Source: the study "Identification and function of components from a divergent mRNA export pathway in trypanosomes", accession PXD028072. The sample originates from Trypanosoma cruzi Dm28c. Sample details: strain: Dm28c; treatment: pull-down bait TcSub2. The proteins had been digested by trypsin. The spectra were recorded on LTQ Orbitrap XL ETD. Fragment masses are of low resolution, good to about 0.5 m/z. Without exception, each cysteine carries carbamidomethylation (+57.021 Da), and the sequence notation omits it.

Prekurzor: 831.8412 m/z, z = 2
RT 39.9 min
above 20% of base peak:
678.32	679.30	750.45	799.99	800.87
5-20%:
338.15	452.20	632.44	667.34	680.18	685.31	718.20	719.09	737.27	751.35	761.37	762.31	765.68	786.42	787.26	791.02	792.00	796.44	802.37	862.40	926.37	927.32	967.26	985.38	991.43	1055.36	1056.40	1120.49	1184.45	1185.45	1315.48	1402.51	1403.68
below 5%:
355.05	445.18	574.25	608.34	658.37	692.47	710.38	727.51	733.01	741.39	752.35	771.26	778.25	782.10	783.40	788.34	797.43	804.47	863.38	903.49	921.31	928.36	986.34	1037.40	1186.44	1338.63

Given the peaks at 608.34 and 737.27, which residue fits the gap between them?
The gap amounts to 128.93; the matching residue is glutamate (E) at residue mass 129.04.

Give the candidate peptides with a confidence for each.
{"YPSMEETM(+15.99)PENYR": "99%"}

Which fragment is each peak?
338.15 -> y2; 452.20 -> y3; 608.34 -> b5; 658.37 -> y10++; 678.32 -> y5; 679.30 -> y5 isotope; 737.27 -> b6; 750.45 -> y12++; 926.37 -> y7; 927.32 -> y7 isotope; 967.26 -> b8-H2O; 985.38 -> b8; 986.34 -> b8 isotope; 1037.40 -> y8-H2O; 1055.36 -> y8; 1056.40 -> y8 isotope; 1184.45 -> y9; 1185.45 -> y9 isotope; 1315.48 -> y10; 1402.51 -> y11; 1403.68 -> y11 isotope

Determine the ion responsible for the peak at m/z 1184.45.
The m/z 1184.45 peak is y9, meaning the last 9 residues (EETMPENYR), charge 1+.

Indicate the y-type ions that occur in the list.
y2, y3, y5, y7, y8, y9, y10, y11 and y12.

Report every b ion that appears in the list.
b5, b6 and b8.